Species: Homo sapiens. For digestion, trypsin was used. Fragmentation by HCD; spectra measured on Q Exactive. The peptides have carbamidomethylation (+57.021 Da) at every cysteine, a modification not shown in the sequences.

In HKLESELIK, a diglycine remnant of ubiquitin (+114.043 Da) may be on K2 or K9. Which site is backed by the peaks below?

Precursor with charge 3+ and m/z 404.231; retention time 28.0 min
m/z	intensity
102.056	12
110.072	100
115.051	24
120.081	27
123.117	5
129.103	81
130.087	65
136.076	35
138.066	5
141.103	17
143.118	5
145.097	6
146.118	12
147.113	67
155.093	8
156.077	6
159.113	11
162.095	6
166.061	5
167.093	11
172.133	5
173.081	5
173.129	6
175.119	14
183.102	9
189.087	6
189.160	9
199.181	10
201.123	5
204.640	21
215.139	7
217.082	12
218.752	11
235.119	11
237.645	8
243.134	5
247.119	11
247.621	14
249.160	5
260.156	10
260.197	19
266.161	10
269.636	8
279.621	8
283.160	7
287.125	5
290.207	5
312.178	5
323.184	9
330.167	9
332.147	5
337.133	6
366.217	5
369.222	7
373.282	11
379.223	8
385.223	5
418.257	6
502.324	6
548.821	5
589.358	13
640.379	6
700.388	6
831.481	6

When tested against y1 at 147.113, y2 at 260.197 and y5 at 589.358, the placement at K2 holds and the placement at K9 does not. It is on K2, making the peptide HK(gg)LESELIK.

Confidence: 0.99
Annotated peaks:
immonium E	102.06
immonium H	110.07
y1-H2O	129.10
y1-NH3	130.09
y1	147.11
y2	260.20
LES internal	330.17
y3	373.28
y4	502.32
y5	589.36
y6-H2O	700.39
y7	831.48